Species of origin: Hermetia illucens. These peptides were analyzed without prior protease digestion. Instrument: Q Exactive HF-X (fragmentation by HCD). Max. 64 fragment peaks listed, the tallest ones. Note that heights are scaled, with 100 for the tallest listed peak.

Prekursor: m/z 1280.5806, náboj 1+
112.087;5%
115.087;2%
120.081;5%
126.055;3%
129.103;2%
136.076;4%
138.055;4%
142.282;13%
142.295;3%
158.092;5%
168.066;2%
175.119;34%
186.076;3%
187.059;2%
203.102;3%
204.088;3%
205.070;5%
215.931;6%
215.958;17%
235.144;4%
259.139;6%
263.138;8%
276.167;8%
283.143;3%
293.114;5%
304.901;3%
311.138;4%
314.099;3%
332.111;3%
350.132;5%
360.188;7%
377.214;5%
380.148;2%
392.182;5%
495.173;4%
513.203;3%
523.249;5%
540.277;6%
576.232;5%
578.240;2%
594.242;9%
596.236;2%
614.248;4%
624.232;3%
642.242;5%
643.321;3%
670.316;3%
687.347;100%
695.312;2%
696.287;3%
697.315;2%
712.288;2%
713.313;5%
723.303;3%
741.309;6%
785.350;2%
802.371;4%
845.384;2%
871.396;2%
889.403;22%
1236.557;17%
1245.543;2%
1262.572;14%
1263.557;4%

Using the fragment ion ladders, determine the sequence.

With m/z 1280.5806 and charge 1+, the precursor has a neutral mass of 1279.573 Da.

y ladder from the C-terminus, baseline water + proton = 19.018:
y1 175.119: +156.101 = R
y2 276.167: +101.048 = T
y3 377.214: +101.047 = T
y4 540.277: +163.063 = Y
y5 687.347: +147.070 = F
y6 802.371: +115.024 = D
y7 889.403: +87.032 = S
MH+ - last y ion: 391.18 = a gap, left open

b ladder from the N-terminus, baseline proton = 1.007:
b2 263.138: +262.131 = maybe V + Y; order not shown
b3 392.182: +129.044 = E
b5 594.242: +202.060 = maybe A + M, or C + V, or D + S; order not shown
b6 741.309: +147.067 = F

That gives (262.131 Da)ESDFYTTR; these steps do not settle the rest.

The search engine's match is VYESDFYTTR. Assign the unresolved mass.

VY accounts for the 262.131 gap (calc. 262.132).
Peptide mass: 1279.572 Da (calculated).

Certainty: 99%
Assignments:
mz,ion
687.347,y5
175.119,y1
889.403,y7
1262.572,parent-H2O
594.242,b5
263.138,b2
276.167,y2
741.309,b6
540.277,y4
350.132,int(SDF)
293.114,int(YE)
377.214,y3
112.087,imm R-NH3
713.313,a6
576.232,b5-H2O
120.081,imm F
392.182,b3
235.144,a2
495.173,int(YESD)
802.371,y6
136.076,imm Y
311.138,int(FY)
1263.557,parent-NH3
332.111,int(ESD)
723.303,b6-H2O
670.316,y5-NH3
314.099,int(ESD-H2O)
203.102,int(TT)
283.143,int(FY-CO)
380.148,int(YES)
785.350,y6-NH3
871.396,y7-H2O